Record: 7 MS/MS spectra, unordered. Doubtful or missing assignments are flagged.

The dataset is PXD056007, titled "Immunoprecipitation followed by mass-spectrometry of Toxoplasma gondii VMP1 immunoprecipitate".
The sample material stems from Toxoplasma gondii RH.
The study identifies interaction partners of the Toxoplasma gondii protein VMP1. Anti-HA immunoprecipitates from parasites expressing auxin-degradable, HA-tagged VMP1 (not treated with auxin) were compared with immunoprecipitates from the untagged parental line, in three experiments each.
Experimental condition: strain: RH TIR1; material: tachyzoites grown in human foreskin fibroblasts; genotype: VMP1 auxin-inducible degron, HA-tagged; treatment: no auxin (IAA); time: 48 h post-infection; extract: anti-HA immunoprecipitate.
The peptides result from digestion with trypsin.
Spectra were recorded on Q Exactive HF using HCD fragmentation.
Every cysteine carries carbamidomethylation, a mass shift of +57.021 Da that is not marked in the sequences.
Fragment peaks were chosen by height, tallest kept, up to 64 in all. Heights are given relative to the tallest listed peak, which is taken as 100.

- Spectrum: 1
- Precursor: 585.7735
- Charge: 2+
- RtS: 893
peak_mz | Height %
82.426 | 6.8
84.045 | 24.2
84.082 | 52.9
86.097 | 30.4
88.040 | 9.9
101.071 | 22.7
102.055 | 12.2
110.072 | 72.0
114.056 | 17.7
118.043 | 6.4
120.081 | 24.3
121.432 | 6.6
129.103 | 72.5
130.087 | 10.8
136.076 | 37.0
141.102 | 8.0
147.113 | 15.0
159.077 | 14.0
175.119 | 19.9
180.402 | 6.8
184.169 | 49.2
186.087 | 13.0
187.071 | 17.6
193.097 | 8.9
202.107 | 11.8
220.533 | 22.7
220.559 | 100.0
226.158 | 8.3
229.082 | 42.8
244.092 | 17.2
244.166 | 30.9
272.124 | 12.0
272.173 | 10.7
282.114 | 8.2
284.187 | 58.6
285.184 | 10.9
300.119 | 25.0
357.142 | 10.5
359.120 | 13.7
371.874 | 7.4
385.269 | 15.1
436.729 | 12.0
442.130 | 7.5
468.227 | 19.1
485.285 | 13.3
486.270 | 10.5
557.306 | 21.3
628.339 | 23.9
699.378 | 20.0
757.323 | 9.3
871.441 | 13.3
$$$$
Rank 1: [Acetyl]-ADAGDAAANQPK (99%)
Identified fragments:
y1-H2O 129.103
imm. K-NH3 84.082
b2 229.082
y2 244.166
b3 300.119
imm. Q-NH3 84.045
y6 628.339
imm. Q 101.071
y5 557.306
y7 699.378
b1 114.056
internal DAG 244.092
y1 147.113
internal DAGD 359.120
y9 871.441
a3 272.124
y1-NH3 130.087
b4 357.142
y4 486.270
imm. D 88.040
b3-H2O 282.114

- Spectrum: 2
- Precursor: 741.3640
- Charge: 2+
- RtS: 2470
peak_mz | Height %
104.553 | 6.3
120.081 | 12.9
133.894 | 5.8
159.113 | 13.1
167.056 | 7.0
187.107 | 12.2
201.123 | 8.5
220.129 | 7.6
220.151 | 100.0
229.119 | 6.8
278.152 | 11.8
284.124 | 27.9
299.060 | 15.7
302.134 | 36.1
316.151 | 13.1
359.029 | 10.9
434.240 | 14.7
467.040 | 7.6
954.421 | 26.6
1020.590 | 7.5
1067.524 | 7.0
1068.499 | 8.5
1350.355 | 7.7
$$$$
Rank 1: VSDLIEDEFGVMK (99%)
Identified fragments:
b3 302.134
b3-H2O 284.124
y8 954.421
y4 434.240
a2 159.113
internal SDL 316.151
imm. F 120.081
b2 187.107
y2 278.152
internal DL-CO 201.123
internal DL 229.119

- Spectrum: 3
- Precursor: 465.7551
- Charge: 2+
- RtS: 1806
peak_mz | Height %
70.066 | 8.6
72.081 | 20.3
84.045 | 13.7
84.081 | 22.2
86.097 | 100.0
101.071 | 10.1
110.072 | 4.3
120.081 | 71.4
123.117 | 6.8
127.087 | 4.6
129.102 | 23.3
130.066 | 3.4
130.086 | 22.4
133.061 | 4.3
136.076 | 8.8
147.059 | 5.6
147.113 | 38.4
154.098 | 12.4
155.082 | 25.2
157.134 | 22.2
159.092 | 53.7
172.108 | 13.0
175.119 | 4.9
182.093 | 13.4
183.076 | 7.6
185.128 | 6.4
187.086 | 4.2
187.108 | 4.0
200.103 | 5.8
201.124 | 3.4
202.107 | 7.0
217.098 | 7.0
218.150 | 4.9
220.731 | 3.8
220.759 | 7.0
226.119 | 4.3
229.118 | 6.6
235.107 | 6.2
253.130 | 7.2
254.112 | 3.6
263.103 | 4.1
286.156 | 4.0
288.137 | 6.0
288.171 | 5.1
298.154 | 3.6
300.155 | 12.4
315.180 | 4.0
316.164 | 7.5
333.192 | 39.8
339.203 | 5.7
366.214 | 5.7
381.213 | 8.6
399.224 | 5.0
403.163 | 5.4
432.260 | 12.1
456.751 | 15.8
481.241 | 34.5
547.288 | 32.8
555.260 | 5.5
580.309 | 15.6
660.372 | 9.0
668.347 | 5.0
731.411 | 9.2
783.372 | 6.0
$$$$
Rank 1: QAAIDVWK (99%)
Identified fragments:
imm. L/I 86.097
imm. W 159.092
y2 333.192
y1 147.113
b5-H2O 481.241
y4 547.288
y1-H2O 129.102
y1-NH3 130.086
imm. K-NH3 84.081
internal AI-CO 157.134
imm. V 72.081
parent-H2O^2 456.751
b6-H2O 580.309
imm. Q-NH3 84.045
b2-H2O 182.093
a2 172.108
internal AID 300.155
y3 432.260
a1 101.071
y6 731.411
y5 660.372
b2-NH3 183.076
y2-NH3 316.164
b3-H2O 253.130
internal ID 229.118
internal AI 185.128
b2 200.103
internal AIDV 399.224
y2-H2O 315.180
internal VW 286.156
b3-NH3 254.112
internal ID-CO 201.124

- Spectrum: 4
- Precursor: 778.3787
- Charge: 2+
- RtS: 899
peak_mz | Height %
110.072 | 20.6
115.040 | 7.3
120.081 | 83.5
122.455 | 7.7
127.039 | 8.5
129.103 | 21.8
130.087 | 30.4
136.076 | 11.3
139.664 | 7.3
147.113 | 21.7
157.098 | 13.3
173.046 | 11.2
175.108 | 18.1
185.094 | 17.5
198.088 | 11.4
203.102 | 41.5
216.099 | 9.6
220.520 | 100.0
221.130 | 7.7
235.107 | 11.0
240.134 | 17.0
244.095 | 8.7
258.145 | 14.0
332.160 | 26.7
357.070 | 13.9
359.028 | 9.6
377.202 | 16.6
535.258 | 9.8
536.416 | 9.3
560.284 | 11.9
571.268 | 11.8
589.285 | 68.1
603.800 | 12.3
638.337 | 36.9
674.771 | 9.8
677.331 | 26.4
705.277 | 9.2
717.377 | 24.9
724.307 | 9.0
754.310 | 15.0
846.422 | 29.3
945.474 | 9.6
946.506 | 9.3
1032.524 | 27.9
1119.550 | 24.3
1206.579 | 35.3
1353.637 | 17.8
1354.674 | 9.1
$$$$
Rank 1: TTFSSSVEKPDTEK (99%)
Identified fragments:
imm. F 120.081
y5 589.285
b2 203.102
y11 1206.579
y1-NH3 130.087
y7 846.422
y9 1032.524
b3-H2O 332.160
y12^2 677.331
y6 717.377
y10 1119.550
y1-H2O 129.103
y1 147.113
a2 175.108
y12 1353.637
b2-H2O 185.094
y3 377.202
y2-H2O 258.145
y11^2 603.800
y10^2 560.284
y5-H2O 571.268
internal FS 235.107
y8 945.474

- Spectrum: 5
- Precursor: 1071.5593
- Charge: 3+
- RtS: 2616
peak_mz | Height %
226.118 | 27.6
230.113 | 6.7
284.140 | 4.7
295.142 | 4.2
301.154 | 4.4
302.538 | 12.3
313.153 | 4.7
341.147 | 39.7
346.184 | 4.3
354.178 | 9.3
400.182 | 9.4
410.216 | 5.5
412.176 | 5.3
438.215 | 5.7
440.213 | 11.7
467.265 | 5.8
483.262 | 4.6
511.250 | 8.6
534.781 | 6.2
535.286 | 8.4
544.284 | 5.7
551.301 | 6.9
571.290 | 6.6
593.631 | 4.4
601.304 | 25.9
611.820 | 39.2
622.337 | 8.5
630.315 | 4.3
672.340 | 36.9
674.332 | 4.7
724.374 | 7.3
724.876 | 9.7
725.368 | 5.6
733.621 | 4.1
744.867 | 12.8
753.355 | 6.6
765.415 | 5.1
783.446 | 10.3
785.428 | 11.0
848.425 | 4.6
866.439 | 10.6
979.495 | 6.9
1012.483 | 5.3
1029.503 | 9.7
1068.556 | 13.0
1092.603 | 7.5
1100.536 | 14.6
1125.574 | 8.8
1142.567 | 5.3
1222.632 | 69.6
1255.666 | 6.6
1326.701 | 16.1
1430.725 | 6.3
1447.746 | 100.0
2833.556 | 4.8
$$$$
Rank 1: LIPSQSPQQLYAPDQVPQPGPWIAGPTGGGR (90%)
Identified fragments:
y15 1447.746
y13 1222.632
internal PDQ 341.147
y13^2 611.820
y8 672.340
internal PQ 226.118
y7 601.304
b12 1326.701
y11 1068.556
internal PDQV 440.213
y9 785.428
y15^2+i 724.876
internal PSQS 400.182
internal PQQ 354.178
y12 1125.574
internal PGPWIA 622.337
b10 1092.603
y15^2 724.374
y20^2 979.495
b11 1255.666
y15-NH3 1430.725
y11^2 534.781
internal PGPW 438.215
y6 544.284
internal PW 284.140
y7^2 301.154
y4 346.184

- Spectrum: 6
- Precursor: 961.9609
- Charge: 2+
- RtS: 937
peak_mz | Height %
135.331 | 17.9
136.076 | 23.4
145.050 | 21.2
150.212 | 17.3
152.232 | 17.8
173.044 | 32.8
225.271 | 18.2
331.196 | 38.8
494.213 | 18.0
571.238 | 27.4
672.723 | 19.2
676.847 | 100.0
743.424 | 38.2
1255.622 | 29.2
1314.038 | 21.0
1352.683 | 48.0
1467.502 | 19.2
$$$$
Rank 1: [Gln->pyro-Glu]-QVGSDTPPATTHTSQTPSK (60%)
Identified fragments:
y13^2 676.847
y13 1352.683
y3 331.196
y12 1255.622
b6 571.238

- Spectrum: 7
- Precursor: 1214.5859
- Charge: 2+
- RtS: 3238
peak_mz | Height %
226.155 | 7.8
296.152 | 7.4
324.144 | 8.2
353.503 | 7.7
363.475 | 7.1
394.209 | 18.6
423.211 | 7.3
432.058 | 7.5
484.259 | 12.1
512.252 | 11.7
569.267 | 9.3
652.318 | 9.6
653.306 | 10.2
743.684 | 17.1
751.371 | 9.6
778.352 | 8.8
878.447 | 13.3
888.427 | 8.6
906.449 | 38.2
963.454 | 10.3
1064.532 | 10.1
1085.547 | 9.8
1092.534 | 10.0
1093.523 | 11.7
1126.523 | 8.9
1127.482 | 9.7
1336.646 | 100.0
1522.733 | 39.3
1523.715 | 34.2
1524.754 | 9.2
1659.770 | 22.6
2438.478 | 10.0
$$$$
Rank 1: [Gln->pyro-Glu]-QFPGVGTVHWPIYGQNMNPFR (99%)
Identified fragments:
y11 1336.646
b14 1522.733
b9 906.449
y13 1659.770
a5 484.259
b5 512.252
y8 963.454
b7-NH3 653.306
a10 1064.532
b10 1092.534
y19^2 1085.547
b7-H2O 652.318
b8-H2O 751.371
b6 569.267
y9 1126.523
y6 778.352
b9-H2O 888.427
internal HW 324.144
internal HW-CO 296.152